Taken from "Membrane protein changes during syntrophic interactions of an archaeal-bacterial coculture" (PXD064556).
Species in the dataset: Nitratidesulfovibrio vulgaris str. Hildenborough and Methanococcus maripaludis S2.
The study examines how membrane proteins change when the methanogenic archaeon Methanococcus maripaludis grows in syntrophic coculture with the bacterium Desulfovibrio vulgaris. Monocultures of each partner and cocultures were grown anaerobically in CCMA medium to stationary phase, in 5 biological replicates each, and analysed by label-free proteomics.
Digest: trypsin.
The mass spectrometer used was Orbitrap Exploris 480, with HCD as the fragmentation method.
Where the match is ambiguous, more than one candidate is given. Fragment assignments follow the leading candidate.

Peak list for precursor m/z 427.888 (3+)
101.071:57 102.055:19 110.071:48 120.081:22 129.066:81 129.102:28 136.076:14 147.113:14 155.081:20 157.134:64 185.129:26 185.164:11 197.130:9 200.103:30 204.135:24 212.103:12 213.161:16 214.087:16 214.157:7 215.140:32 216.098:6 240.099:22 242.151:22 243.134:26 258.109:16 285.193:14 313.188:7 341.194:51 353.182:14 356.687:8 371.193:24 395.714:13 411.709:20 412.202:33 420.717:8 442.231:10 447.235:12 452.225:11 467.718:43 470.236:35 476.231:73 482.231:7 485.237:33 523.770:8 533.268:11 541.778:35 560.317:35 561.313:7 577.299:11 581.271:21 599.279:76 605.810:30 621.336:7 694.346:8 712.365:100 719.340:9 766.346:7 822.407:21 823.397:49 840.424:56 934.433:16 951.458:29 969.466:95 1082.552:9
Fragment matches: 101.07 [a_2], 102.06 [E immonium], 110.07 [H immonium], 129.07 [b_2], 129.10 [y_1-H2O], 147.11 [y_1], 157.13 [int. AI-CO], 185.13 [int. AI], 200.10 [b_3], 204.14 [y_2], 214.16 [int. QL-CO], 215.14 [int. IE-CO], 240.10 [int. EQ-H2O], 242.15 [int. QL], 243.13 [int. IE], 258.11 [int. EQ], 285.19 [a_4], 313.19 [b_4], 341.19 [y_3], 353.18 [int. IEQ-H2O], 356.69 [y_6 2+], 371.19 [int. IEQ], 411.71 [y_7-H2O 2+], 412.20 [y_7-NH3 2+], 420.72 [y_7 2+], 442.23 [b_5], 452.23 [y_4-H2O], 470.24 [y_4], 476.23 [y_8-H2O 2+], 485.24 [y_8 2+], 533.27 [y_9-NH3 2+], 541.78 [y_9 2+], 577.30 [y_10 2+], 581.27 [y_5-H2O], 599.28 [y_5], 605.81 [y_11 2+], 712.37 [y_6], 822.41 [y_7-H2O], 823.40 [y_7-NH3], 840.42 [y_7], 951.46 [y_8-H2O], 969.47 [y_8], 1082.55 [y_9]
Suggested sequence: AGAIEQLEEHGK
Reliability: 99%
Theoretical neutral mass: 1280.6361 Da
Intensity explained: 82%
Bonds covered: 11 of 11
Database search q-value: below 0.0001
Species: Methanococcus maripaludis
Measured neutral mass: 1280.642 Da